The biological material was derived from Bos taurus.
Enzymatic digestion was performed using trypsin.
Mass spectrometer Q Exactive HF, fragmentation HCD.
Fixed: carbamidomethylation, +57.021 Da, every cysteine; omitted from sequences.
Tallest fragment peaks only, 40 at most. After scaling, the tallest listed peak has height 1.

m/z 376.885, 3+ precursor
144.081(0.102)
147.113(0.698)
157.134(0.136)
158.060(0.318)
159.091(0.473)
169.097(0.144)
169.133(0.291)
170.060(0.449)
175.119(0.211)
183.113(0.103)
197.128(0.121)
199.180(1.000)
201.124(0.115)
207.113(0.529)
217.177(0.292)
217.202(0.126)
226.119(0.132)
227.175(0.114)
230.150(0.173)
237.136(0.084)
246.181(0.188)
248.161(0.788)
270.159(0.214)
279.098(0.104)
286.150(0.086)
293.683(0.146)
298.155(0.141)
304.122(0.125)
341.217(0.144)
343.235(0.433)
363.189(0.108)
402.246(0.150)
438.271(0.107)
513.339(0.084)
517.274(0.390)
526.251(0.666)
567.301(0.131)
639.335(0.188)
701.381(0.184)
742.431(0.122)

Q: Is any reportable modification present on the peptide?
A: No.

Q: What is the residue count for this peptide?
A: 9 residues.

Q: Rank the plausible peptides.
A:
  WKIDDKPVK (prob. 99%)

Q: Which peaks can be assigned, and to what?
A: y1 at 147.113, W immonium at 159.091, y2 at 246.181, y5++ at 293.683, b2-NH3 at 298.155, y3 at 343.235, y6 at 701.381

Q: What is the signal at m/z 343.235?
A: m/z 343.235 is y3: the last 3 residues (PVK), charge 1+.

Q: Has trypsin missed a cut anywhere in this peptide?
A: The enzyme failed to cut after K2, giving a count of 1.

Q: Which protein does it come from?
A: Signal peptidase complex subunit 2 (SPCS2, E1BEI2), residues 39 to 47.